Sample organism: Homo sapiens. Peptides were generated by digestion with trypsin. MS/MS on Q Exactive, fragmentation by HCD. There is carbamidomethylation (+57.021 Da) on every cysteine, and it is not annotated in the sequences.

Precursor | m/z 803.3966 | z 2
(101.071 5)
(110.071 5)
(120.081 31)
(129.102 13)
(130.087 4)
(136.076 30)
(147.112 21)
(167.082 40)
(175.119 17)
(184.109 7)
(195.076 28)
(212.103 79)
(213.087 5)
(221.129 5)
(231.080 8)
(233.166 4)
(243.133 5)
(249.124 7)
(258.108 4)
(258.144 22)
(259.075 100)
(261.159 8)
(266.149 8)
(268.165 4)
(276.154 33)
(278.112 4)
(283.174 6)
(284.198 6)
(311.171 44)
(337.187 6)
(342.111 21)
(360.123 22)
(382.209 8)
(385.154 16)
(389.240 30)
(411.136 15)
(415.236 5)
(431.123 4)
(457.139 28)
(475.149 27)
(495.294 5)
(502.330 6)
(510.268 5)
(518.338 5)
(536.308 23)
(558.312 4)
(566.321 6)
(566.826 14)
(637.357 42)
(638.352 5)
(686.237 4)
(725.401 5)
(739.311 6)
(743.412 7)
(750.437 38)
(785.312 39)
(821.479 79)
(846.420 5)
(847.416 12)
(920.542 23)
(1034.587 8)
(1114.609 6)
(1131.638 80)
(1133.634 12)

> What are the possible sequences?
  (pyro)-QM(ox)TDPNVALTFLEK: 99%

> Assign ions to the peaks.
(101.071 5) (immonium Q)
(110.071 5) (none)
(120.081 31) (immonium F)
(129.102 13) (y1-H2O)
(130.087 4) (y1-NH3)
(136.076 30) (none)
(147.112 21) (y1)
(167.082 40) (none)
(175.119 17) (none)
(184.109 7) (PN-CO internal)
(195.076 28) (b2-CH4SO)
(212.103 79) (PN internal)
(213.087 5) (DP internal)
(221.129 5) (TF-CO internal)
(231.080 8) (a2)
(233.166 4) (FL-CO internal)
(243.133 5) (LE internal)
(249.124 7) (TF internal)
(258.108 4) (none)
(258.144 22) (y2-H2O)
(259.075 100) (b2)
(261.159 8) (FL internal)
(266.149 8) (none)
(268.165 4) (none)
(276.154 33) (y2)
(278.112 4) (none)
(283.174 6) (none)
(284.198 6) (VAL internal)
(311.171 44) (PNV internal)
(337.187 6) (none)
(342.111 21) (b3-H2O)
(360.123 22) (b3)
(382.209 8) (PNVA internal)
(385.154 16) (none)
(389.240 30) (y3)
(411.136 15) (none)
(415.236 5) (none)
(431.123 4) (none)
(457.139 28) (b4-H2O)
(475.149 27) (b4)
(495.294 5) (PNVAL internal)
(502.330 6) (none)
(510.268 5) (none)
(518.338 5) (none)
(536.308 23) (y4)
(558.312 4) (none)
(566.321 6) (y10++)
(566.826 14) (none)
(637.357 42) (y5)
(638.352 5) (none)
(686.237 4) (b6)
(725.401 5) (none)
(739.311 6) (none)
(743.412 7) (none)
(750.437 38) (y6)
(785.312 39) (b7)
(821.479 79) (y7)
(846.420 5) (none)
(847.416 12) (none)
(920.542 23) (y8)
(1034.587 8) (y9)
(1114.609 6) (y10-NH3)
(1131.638 80) (y10)
(1133.634 12) (none)

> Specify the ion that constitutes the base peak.
The peak at m/z 259.075 is b2: the first 2 residues (QM), charge 1+.

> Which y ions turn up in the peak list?
y1, y2, y3, y4, y5, y6, y7, y8, y9 and y10.